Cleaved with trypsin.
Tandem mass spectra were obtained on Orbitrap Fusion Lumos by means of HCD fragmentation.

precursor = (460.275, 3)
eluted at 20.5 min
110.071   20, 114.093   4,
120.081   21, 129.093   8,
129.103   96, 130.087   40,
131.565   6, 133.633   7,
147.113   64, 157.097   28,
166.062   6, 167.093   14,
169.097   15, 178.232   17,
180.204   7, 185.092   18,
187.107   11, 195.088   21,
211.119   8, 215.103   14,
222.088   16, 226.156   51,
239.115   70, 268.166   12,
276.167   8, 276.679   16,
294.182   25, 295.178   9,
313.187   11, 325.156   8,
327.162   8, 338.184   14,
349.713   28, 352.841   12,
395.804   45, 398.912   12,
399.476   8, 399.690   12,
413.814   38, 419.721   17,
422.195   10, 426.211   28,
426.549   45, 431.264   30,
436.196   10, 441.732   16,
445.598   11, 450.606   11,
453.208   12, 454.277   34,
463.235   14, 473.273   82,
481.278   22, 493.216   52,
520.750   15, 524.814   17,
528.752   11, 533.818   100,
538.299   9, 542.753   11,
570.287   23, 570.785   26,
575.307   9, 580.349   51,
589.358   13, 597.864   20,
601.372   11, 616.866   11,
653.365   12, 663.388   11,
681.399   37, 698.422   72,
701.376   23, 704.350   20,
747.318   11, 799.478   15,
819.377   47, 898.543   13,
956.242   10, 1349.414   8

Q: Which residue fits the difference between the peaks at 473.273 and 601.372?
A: Gap: 128.099 | Match: lysine (K) | Residue mass: 128.095

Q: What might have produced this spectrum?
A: {"SPKPAVTPKPSAAK": 0.99}

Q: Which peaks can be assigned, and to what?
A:
  533.818 y11++
  129.103 y1-H2O
  473.273 y5
  698.422 y7
  147.113 y1
  580.349 b6
  130.087 y1-NH3
  681.399 b7
  454.277 prec-H2O+++
  431.264 y13+++
  157.097 b3++
  349.713 y7++
  481.278 b5
  597.864 y12++
  185.092 b2
  524.814 y11-H2O++
  799.478 y8
  589.358 y12-NH3++
  898.543 y9
  268.166 PAV internal
  398.912 y12+++
  663.388 b7-H2O
  313.187 b3
  601.372 y6
  295.178 b3-H2O